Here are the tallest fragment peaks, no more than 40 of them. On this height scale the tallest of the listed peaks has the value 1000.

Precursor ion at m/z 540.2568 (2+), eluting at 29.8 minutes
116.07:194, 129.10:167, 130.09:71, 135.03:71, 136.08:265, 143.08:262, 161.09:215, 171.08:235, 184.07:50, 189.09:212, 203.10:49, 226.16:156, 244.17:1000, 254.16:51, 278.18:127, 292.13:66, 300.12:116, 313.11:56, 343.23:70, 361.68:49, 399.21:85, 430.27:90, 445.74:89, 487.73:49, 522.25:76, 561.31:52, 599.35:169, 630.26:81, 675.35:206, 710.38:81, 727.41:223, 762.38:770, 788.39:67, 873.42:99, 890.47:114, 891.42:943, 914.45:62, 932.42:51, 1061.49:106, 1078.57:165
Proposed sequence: STESNMSVPK
Confidence: 99%
PTMs: none
Formula: C43H74N12O18S
Share of listed intensity explained: 63%
Backbone bonds with an ion: 7 of 9
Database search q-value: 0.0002
From protein: Sentrin-specific protease 7 (SENP7, Q9BQF6)
Species: Homo sapiens
Order not fixed by the main ion series: S1-T2, P9-K10
Assigned peaks: 244.17 is y2, 891.42 is y8, 762.38 is y7, 171.08 is b2-H2O, 161.09 is a2, 189.09 is b2, 675.35 is y6, 129.10 is y1-H2O, 226.16 is y2-H2O, 300.12 is b3-H2O, 873.42 is y8-H2O, 430.27 is y4, 130.09 is y1-NH3, 343.23 is y3, 561.31 is y5, 487.73 is y9-H2O++

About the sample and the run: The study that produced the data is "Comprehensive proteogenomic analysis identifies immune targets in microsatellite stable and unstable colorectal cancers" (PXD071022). Source species: Homo sapiens. Experimental condition: material: primary tumor tissue (colon); clinical group: gastrointestinal stromal tumor; extract: HLA class I peptides (W6/32 immunoprecipitation). No protease was added before measurement. Note that the instrument was Orbitrap Ascend.